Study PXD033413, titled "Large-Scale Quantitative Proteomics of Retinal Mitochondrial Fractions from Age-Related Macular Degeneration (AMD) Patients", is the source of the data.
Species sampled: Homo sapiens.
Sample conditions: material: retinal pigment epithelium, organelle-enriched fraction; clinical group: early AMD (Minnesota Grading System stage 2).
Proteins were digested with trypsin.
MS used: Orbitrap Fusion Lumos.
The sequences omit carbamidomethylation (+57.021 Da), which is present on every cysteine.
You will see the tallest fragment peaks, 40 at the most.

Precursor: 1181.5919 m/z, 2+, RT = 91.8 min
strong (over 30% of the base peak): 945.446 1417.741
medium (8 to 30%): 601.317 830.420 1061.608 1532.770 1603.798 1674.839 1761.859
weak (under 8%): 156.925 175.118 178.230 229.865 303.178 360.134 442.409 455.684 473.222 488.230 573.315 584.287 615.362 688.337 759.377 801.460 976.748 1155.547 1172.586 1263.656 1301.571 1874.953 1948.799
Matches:
- KCQALSAADPGSDLFSVQALQR, 99%
Modifications: only the fixed ones | Formula: C100H164N30O34S | Calculated monoisotopic mass: 2361.1747 Da | Bonds covered: 12 of 21 | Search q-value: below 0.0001 | Protein match: Spectrin alpha chain, erythrocytic 1 (SPTA1, P02549) | Location: 1202-1223 | Residues the ladder does not order: K1-A4, P10-G11, S12-D13, L14-F15, S16-V17, Q18-L20
Fragment ions:
- 175.118: y1
- 303.178: y2
- 360.134: int CQA
- 488.230: b4
- 573.315: a5
- 584.287: b5-NH3
- 601.317: b5
- 615.362: y5
- 688.337: b6
- 759.377: b7
- 801.460: y7
- 830.420: b8
- 945.446: b9
- 1061.608: y9
- 1172.586: parent-H2O^2
- 1263.656: y11
- 1301.571: b13
- 1417.741: y13
- 1532.770: y14
- 1603.798: y15
- 1674.839: y16
- 1761.859: y17
- 1874.953: y18